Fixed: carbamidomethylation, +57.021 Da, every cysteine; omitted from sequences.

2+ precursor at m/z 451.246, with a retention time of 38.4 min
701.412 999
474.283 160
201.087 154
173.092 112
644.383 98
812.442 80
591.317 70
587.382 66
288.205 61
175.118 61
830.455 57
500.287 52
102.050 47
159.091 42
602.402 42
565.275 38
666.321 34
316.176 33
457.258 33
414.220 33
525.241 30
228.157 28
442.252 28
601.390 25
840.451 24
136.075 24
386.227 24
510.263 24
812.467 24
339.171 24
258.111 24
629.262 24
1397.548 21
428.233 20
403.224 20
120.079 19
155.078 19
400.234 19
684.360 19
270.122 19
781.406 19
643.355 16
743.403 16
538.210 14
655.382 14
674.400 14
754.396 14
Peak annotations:
175.118 → y1
288.205 → y2
474.283 → y3
644.383 → y5
701.412 → y6
830.455 → y7
201.087 → b2
258.111 → b3
457.258 → y3-NH3
812.442 → y7-H2O
173.092 → a2
159.091 → immonium W
Putative peptide: AEGGLWLR, probability 0.99
Formula: C41H64N12O11
Monoisotopic mass: 900.4818 Da
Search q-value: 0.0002
Residues the ladder does not order: G4-L5

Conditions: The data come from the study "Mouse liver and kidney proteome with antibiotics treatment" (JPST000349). Source organism: Mus musculus. Enzyme used for proteolysis: trypsin. MS/MS acquired on TripleTOF 5600.